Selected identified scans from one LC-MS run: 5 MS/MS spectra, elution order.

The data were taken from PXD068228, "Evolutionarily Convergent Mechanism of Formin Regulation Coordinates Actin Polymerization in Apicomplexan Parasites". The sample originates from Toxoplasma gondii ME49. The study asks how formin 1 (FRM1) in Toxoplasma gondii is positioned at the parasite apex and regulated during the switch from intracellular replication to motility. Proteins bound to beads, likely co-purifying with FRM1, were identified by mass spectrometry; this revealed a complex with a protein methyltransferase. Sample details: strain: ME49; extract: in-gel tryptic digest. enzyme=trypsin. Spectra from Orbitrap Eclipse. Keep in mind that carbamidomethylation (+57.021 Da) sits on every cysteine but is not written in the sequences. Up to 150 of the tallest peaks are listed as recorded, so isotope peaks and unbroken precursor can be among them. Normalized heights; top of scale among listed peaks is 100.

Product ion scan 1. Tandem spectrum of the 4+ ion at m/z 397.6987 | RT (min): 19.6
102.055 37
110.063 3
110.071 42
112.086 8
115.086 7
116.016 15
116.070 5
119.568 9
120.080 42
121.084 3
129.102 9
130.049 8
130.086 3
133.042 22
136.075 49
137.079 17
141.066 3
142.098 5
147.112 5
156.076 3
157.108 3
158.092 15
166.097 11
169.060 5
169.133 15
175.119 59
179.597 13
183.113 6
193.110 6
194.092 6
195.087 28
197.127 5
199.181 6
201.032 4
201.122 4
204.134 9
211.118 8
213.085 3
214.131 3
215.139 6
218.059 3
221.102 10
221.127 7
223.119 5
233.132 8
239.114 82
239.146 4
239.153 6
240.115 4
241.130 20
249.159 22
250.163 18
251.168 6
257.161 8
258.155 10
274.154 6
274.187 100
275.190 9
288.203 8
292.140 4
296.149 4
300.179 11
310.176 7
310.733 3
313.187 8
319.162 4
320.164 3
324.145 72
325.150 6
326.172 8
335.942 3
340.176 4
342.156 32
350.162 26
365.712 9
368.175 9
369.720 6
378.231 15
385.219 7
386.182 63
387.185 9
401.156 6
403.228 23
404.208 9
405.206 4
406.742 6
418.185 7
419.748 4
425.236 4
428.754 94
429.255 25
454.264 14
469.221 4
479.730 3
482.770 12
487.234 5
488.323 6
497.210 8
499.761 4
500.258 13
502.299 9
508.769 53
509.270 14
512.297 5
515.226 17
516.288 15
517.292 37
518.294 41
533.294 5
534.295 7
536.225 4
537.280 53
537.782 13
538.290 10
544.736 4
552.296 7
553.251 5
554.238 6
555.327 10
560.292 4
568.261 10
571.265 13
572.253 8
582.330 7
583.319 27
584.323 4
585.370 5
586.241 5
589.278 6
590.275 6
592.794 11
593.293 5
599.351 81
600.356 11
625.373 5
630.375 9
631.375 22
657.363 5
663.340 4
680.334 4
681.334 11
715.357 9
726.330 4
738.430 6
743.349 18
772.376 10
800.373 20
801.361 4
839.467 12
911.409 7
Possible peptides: {"HTFEGCTRPVEVR": 0.99}
Identified fragments:
274.19	y2
428.75	y7^2+
239.11	b2
599.35	y5
386.18	b3
175.12	y1
508.77	y8^2+
537.28	y9^2+
110.07	immonium H
120.08	immonium F
102.06	immonium E
429.26	y7^2+ iso1
403.23	y3
133.04	immonium C(cam)
515.23	b4
378.23	y6^2+
169.13	int(PV-28)
158.09	y1-17
509.27	y8^2+ iso1
537.78	y9^2+ iso1
500.26	y8-17^2+
839.47	y7-17
300.18	y5^2+
592.79	y10-18^2+
600.36	y5 iso1
221.10	b2-18
258.16	int(TR)
368.18	b3-18
502.30	y4
387.19	b3 iso1
275.19	y2 iso1
211.12	a2
257.16	y2-17
112.09	immonium R-17
326.17	int(PVE)
497.21	b4-18
418.19	int(CTR)
582.33	y5-17
385.22	y3-18
738.43	y6-17
554.24	b5-18
369.72	y6-17^2+
197.13	int(PV)
593.29	y10-18^2+ iso1
425.24	int(PVEV)
240.12	b2 iso1
499.76	y8-18^2+
419.75	y7-18^2+
218.06	int(GC)
121.08	immonium F iso1
157.11	y1-18

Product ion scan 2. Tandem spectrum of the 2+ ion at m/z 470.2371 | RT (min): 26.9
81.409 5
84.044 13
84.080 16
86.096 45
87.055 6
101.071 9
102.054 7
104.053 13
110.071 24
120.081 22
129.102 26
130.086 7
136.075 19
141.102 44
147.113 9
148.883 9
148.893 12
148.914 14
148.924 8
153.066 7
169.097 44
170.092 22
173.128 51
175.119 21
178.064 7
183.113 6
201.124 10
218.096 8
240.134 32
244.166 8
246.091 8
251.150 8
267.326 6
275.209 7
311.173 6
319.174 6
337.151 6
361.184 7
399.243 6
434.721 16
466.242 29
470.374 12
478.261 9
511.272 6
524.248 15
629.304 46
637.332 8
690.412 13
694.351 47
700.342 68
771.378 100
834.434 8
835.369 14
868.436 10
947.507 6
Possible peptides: {"APAAYFSGR": 0.99}
Identified fragments:
771.38	y7
700.34	y6
629.30	y5
169.10	b2
141.10	a2
240.13	b3
466.24	y4
120.08	immonium F
175.12	y1
136.08	immonium Y
434.72	y8^2+
868.44	y8
311.17	b4
319.17	y3

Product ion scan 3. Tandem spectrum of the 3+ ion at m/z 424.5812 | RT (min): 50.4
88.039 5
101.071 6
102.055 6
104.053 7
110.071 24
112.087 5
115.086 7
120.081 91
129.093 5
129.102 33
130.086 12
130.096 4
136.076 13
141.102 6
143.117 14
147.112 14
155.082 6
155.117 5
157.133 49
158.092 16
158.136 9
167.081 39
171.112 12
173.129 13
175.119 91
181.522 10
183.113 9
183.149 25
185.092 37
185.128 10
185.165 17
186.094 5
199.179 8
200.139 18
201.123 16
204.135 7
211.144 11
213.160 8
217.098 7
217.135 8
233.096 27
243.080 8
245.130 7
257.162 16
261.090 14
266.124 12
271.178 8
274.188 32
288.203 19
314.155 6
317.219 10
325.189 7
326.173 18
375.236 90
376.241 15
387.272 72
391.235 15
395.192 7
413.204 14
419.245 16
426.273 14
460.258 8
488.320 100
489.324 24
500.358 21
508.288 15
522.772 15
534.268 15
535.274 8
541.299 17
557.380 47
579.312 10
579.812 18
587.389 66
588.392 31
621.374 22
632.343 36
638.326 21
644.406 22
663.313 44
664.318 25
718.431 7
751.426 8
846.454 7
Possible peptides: {"KSPLDSSGLIVR": 0.99}
Identified fragments:
175.12	y1
387.27	y3
557.38	y5
274.19	y2
644.41	y6
500.36	y4
326.17	int(PLD)
541.30	b5
158.09	y1-17
257.16	y2-17
426.27	b4
413.20	int(SPLD)
112.09	immonium R-17
88.04	immonium D
Apparently also in the isolation window: EMVLSIR/2 at m/z 424.24, with b2 261.09, y2 288.20, y3 375.24, y4 488.32, y5 587.39, y6 718.43

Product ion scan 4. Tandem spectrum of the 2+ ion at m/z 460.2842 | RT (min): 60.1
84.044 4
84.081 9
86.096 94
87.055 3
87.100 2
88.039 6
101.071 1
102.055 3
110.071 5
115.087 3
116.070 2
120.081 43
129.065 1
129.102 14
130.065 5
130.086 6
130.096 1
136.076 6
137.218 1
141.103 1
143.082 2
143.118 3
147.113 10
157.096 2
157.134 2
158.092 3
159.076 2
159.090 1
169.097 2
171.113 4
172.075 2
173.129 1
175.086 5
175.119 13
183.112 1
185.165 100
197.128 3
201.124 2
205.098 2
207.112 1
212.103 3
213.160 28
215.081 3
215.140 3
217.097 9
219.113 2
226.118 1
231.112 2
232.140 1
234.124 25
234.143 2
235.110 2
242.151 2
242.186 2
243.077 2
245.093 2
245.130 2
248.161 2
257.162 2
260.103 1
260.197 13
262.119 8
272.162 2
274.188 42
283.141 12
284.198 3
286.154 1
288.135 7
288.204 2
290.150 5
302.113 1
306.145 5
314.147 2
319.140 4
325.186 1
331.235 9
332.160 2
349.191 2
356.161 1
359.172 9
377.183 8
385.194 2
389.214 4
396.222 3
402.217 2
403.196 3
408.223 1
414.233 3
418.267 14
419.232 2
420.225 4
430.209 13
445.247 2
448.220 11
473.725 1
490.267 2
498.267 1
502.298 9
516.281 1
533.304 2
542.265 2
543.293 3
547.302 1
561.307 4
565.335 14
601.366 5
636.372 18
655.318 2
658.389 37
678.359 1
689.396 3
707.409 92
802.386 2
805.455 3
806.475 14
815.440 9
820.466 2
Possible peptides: {"LVAAFSALK": 0.99}
Identified fragments:
185.17	a2
86.10	immonium L/I
707.41	y7
120.08	immonium F
213.16	b2
636.37	y6
418.27	y4
806.48	y8
565.34	y5
129.10	y1-18
260.20	y2
147.11	y1
331.24	y3
217.10	int(FS-18)
502.30	b5
84.08	immonium K-17
377.18	int(AAFS)
288.14	int(AFS-18)
130.09	y1-17
290.15	int(AAF)
306.15	int(AFS)
171.11	int(VA)
284.20	b3
143.12	int(VA-28)
115.09	int(AA-28)
689.40	y7-18
219.11	int(AF)
272.16	int(SAL)
242.19	y2-18
159.08	int(SA)
143.08	int(AA)
235.11	int(FS)
419.23	int(FSAL)
201.12	y4-17^2+
242.15	int(VAA)
87.10	immonium L/I iso1
207.11	int(FS-28)

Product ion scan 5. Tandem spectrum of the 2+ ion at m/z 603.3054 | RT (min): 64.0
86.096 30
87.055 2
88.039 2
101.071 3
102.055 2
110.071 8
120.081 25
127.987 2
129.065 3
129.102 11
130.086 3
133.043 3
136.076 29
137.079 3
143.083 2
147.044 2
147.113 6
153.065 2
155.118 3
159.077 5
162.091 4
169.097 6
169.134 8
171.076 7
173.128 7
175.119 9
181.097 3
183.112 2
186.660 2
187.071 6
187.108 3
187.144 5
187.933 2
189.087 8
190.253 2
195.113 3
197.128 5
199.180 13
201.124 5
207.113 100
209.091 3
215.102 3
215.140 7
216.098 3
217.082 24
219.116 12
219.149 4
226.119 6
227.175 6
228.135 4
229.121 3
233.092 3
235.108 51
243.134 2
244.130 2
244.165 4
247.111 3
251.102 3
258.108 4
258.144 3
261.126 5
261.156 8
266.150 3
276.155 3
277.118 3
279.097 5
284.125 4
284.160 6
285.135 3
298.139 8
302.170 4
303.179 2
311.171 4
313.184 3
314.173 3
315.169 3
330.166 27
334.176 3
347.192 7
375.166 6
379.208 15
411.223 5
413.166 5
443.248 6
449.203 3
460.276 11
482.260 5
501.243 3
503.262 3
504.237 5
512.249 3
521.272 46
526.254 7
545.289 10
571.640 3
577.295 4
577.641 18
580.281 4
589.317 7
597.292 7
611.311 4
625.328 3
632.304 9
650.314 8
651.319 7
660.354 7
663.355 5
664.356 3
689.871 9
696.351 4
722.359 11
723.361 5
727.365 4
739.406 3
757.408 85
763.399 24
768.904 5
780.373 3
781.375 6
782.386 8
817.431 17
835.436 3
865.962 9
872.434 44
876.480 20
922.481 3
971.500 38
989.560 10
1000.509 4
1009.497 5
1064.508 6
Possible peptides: {"SFVDPAELAEK": 0.99}
Identified fragments:
207.11	a2
757.41	y7
235.11	b2
872.43	y8
971.50	y9
86.10	immonium L/I
330.17	y3-17
120.08	immonium F
379.21	y7^2+
129.10	y1-18
460.28	y4
298.14	int(PAE)
347.19	y3
660.35	y6
215.14	int(EL-28)
589.32	y5
169.10	int(PA)
443.25	y4-17
147.11	y1
482.26	int(PAELA)
413.17	int(DPAE)
411.22	int(PAEL)
284.13	int(DPA)
258.14	y2-18
334.18	b3
449.20	b4
314.17	int(AEL)
276.16	y2
215.10	int(VD)
130.09	y1-17
187.11	int(VD-28)
243.13	int(EL)
88.04	immonium D
102.06	immonium E